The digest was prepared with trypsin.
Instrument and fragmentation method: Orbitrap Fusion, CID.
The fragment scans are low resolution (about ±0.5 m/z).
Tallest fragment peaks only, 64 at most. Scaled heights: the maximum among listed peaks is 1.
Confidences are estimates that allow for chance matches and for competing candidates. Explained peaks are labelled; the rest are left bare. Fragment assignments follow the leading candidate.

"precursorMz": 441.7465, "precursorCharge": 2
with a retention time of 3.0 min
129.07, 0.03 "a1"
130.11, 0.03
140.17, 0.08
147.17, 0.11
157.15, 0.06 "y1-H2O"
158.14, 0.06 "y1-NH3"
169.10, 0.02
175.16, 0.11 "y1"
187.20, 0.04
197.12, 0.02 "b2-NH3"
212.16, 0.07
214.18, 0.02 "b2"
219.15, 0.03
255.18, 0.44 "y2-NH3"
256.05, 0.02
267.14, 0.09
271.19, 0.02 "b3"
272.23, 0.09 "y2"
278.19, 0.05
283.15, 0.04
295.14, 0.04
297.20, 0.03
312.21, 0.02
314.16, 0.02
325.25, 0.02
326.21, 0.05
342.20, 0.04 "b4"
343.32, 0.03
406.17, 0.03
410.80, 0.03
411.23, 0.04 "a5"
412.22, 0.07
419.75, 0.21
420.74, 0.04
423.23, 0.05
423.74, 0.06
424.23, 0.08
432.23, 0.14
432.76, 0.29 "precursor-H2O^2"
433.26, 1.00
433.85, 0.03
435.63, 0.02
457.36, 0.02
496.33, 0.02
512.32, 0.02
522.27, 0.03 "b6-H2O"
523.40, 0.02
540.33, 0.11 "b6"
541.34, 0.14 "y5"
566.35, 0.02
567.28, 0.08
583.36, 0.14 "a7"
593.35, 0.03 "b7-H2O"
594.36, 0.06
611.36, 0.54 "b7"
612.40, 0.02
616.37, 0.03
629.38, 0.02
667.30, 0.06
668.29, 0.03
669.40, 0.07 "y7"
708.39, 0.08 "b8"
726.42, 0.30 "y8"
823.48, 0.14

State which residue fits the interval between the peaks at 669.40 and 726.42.
The interval measures 57.02 and matches glycine (G), residue mass 57.02.

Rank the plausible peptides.
RGGAPTAPR
Certainty: confident
Runners-up: none in contention

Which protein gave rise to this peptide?
CSD domain-containing protein (AB1Y20_005265, A0AB34J5C2), residues 82 to 90.

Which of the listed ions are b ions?
b2, b3, b4, b6, b7 and b8.

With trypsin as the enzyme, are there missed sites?
1, located after R1.